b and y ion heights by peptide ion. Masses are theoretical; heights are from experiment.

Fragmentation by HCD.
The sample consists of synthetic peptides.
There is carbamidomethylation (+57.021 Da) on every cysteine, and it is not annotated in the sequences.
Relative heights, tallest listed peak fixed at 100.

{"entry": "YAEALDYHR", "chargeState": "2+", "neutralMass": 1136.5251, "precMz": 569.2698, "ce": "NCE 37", "ions": [[974.4690,40,"y8"],[903.4319,75,"y7"],[774.3893,73,"y6"],[703.3522,53,"y5"],[590.2681,61,"y4"],[487.7382,2,"y8²⁺"],[475.2412,100,"y3"],[452.2196,2,"y7²⁺"],[435.1874,6,"b4"],[387.6983,5,"y6²⁺"],[364.1503,22,"b3"],[352.1797,5,"y5²⁺"],[312.1779,18,"y2"],[295.6377,2,"y4²⁺"],[235.1077,82,"b2"],[175.1190,49,"y1"]]}

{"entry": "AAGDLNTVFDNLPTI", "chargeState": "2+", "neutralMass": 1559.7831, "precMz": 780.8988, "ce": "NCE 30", "ions": [[1231.5953,14,"b12"],[1118.5112,7,"b11"],[1004.4683,3,"b10"],[889.4414,3,"b9"],[819.4247,3,"y7"],[742.3730,8,"b8"],[643.3046,5,"b7"],[542.2569,5,"b6"],[443.2864,5,"y4"],[428.2140,4,"b5"],[330.2024,100,"y3"],[315.1299,7,"b4"],[233.1496,15,"y2"],[143.0815,3,"b2"],[132.1019,2,"y1"]]}

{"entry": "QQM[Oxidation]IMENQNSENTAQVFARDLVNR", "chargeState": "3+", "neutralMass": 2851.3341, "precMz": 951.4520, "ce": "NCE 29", "ions": [[1298.6157,22,"y22²⁺"],[1225.0980,39,"y21²⁺"],[1168.5560,94,"y20²⁺"],[1103.0358,89,"y19²⁺"],[1038.5145,100,"y18²⁺"],[981.4930,33,"y17²⁺"],[917.4637,47,"y16²⁺"],[860.4423,36,"y15²⁺"],[816.9263,11,"y14²⁺"],[752.4050,19,"y13²⁺"],[648.2844,6,"b5"],[644.8597,11,"y11²⁺"],[609.3411,8,"y10²⁺"],[545.3118,8,"y9²⁺"],[501.3144,36,"y4"],[495.7776,14,"y8²⁺"],[422.2434,8,"y7²⁺"],[404.1598,8,"b3"],[257.1244,33,"b2"],[175.1190,19,"y1"]]}

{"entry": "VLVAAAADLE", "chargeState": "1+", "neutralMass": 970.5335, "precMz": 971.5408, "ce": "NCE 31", "ions": [[711.4036,42,"b8"],[596.3766,41,"b7"],[525.3395,85,"b6"],[454.3024,100,"b5"],[383.2653,58,"b4"],[312.2282,72,"b3"],[261.1445,19,"y2"],[213.1598,82,"b2"],[148.0604,26,"y1"]]}

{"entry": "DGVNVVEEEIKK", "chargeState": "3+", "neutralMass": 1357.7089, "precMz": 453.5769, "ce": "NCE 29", "ions": [[1087.5994,4,"y9"],[973.5565,8,"y8"],[874.4880,81,"y7"],[775.4196,100,"y6"],[646.3770,32,"y5"],[622.3483,34,"y11²⁺"],[593.8375,15,"y10²⁺"],[584.3038,4,"b6"],[544.3033,54,"y9²⁺"],[517.3344,15,"y4"],[487.2819,20,"y8²⁺"],[485.2354,37,"b5"],[437.7477,36,"y7²⁺"],[388.2918,12,"y3"],[388.2134,5,"y6²⁺"],[386.1670,17,"b4"],[323.6921,2,"y5²⁺"],[275.2078,21,"y2"],[272.1241,10,"b3"],[173.0557,20,"b2"],[147.1128,17,"y1"]]}

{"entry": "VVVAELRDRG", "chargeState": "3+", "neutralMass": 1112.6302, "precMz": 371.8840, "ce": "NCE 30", "ions": [[507.7882,40,"y9²⁺"],[458.2540,100,"y8²⁺"],[408.7198,13,"y7²⁺"],[373.2012,2,"y6²⁺"],[347.1674,2,"y3"],[308.6799,15,"y5²⁺"],[232.1404,6,"y2"],[199.1441,8,"b2"]]}

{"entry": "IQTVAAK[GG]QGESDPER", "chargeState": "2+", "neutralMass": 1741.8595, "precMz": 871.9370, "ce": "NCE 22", "ions": [[1568.7551,8,"b14"],[1501.7241,34,"y13"],[1400.6764,18,"y12"],[1342.6598,59,"b12"],[1301.6080,87,"y11"],[1230.5709,54,"y10"],[1227.6328,13,"b11"],[1159.5338,48,"y9"],[1140.6007,21,"b10"],[954.5367,31,"b8"],[917.3959,65,"y8"],[826.4781,41,"b7"],[815.3950,31,"y14²⁺"],[789.3373,54,"y7"],[751.3657,100,"y13²⁺"],[732.3159,11,"y6"],[700.8419,10,"y12²⁺"],[603.2733,25,"y5"],[584.3402,13,"b6"],[516.2413,16,"y4"],[513.3031,19,"b5"],[442.2660,12,"b4"],[401.2143,85,"y3"],[343.1976,26,"b3"],[242.1499,38,"b2"],[175.1190,6,"y1"]]}

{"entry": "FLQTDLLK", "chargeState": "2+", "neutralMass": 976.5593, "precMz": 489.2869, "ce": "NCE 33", "ions": [[830.4982,32,"y7"],[717.4141,100,"y6"],[589.3555,51,"y5"],[488.3079,16,"y4"],[415.7527,3,"y7²⁺"],[389.2183,3,"b3"],[373.2809,20,"y3"],[359.2107,1,"y6²⁺"],[261.1598,22,"b2"],[260.1969,23,"y2"],[147.1128,25,"y1"]]}

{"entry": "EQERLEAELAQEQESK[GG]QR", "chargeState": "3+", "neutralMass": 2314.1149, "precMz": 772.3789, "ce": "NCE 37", "ions": [[1426.6809,3,"b12"],[1297.6383,5,"b11"],[1217.5869,12,"y9"],[1169.5797,22,"b10"],[1146.5498,19,"y8"],[1098.5426,24,"b9"],[1018.4912,40,"y7"],[985.4585,100,"b8"],[889.4486,33,"y6"],[856.4159,19,"b7"],[785.3788,16,"b6"],[761.3900,34,"y5"],[656.3362,4,"b5"],[632.3475,39,"y4"],[549.7749,3,"b9²⁺"],[545.3154,8,"y3"],[543.2521,4,"b4"],[493.2329,6,"b8²⁺"],[428.7116,3,"b7²⁺"],[387.1510,2,"b3"],[303.1775,11,"y2"],[258.1085,9,"b2"],[175.1190,14,"y1"]]}

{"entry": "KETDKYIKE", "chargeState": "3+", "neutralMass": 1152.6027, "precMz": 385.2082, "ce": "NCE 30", "ions": [[896.4724,5,"y7"],[878.4618,5,"b7"],[795.4247,5,"y6"],[765.3777,5,"b6"],[680.3978,3,"y5"],[602.3144,13,"b5"],[552.3028,34,"y4"],[513.2611,16,"y8²⁺"],[474.2195,29,"b4"],[448.7398,16,"y7²⁺"],[439.7346,16,"b7²⁺"],[398.2160,5,"y6²⁺"],[389.2395,42,"y3"],[383.1925,3,"b6²⁺"],[359.1925,5,"b3"],[340.7025,13,"y5²⁺"],[276.6550,16,"y4²⁺"],[276.1554,100,"y2"],[258.1448,13,"b2"],[148.0604,63,"y1"]]}

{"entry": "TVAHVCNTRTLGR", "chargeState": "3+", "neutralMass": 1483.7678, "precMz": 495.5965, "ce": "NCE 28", "ions": [[692.3673,2,"y12²⁺"],[642.8331,100,"y11²⁺"],[607.3146,33,"y10²⁺"],[538.7851,31,"y9²⁺"],[508.2878,1,"b5"],[489.2509,17,"y8²⁺"],[409.2194,4,"b4"],[272.1605,2,"b3"],[201.1234,15,"b2"],[175.1190,1,"y1"]]}

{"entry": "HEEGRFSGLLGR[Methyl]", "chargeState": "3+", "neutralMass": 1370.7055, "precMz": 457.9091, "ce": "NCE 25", "ions": [[763.4461,2,"y7"],[617.8306,100,"y11²⁺"],[616.3777,1,"y6"],[553.3093,55,"y10²⁺"],[529.3456,2,"y5"],[488.7880,15,"y9²⁺"],[396.1514,2,"b3"],[359.2401,2,"y3"],[305.1406,2,"b5²⁺"],[267.1088,11,"b2"]]}

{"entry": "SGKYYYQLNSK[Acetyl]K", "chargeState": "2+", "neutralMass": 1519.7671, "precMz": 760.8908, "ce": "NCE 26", "ions": [[1374.6688,6,"b11"],[1248.6259,84,"y9"],[1204.5634,6,"b10"],[1117.5312,7,"b9"],[1085.5626,100,"y8"],[1003.4883,13,"b8"],[922.4993,83,"y7"],[890.4043,10,"b7"],[762.3457,25,"b6"],[759.4359,38,"y6"],[717.3748,13,"y11²⁺"],[688.8641,44,"y10²⁺"],[631.3774,29,"y5"],[599.2824,45,"b5"],[518.2933,31,"y4"],[436.2191,80,"b4"],[404.2504,20,"y3"],[317.2183,12,"y2"],[273.1557,42,"b3"],[147.1128,11,"y1"]]}

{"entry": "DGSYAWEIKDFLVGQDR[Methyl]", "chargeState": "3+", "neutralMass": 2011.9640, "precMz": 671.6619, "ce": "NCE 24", "ions": [[1425.6685,11,"b12"],[1312.5845,17,"b11"],[1165.5160,11,"b10"],[1050.4891,1,"b9"],[963.4894,8,"y8"],[949.4758,4,"y16²⁺"],[922.3941,11,"b8"],[920.9650,15,"y15²⁺"],[877.4490,31,"y14²⁺"],[848.4625,4,"y7"],[809.3101,8,"b7"],[795.9174,72,"y13²⁺"],[762.8721,10,"b13²⁺"],[760.3988,82,"y12²⁺"],[713.3379,19,"b12²⁺"],[701.3940,23,"y6"],[680.2675,9,"b6"],[667.3591,26,"y11²⁺"],[656.7958,20,"b11²⁺"],[602.8379,15,"y10²⁺"],[588.3100,94,"y5"],[583.2617,10,"b10²⁺"],[546.2958,11,"y9²⁺"],[494.1881,16,"b5"],[489.2416,100,"y4"],[432.2201,9,"y3"],[424.7349,2,"y7²⁺"],[423.1510,6,"b4"],[351.2007,6,"y6²⁺"],[304.1616,3,"y2"],[294.6586,17,"y5²⁺"],[260.0877,12,"b3"],[189.1346,4,"y1"],[173.0557,7,"b2"]]}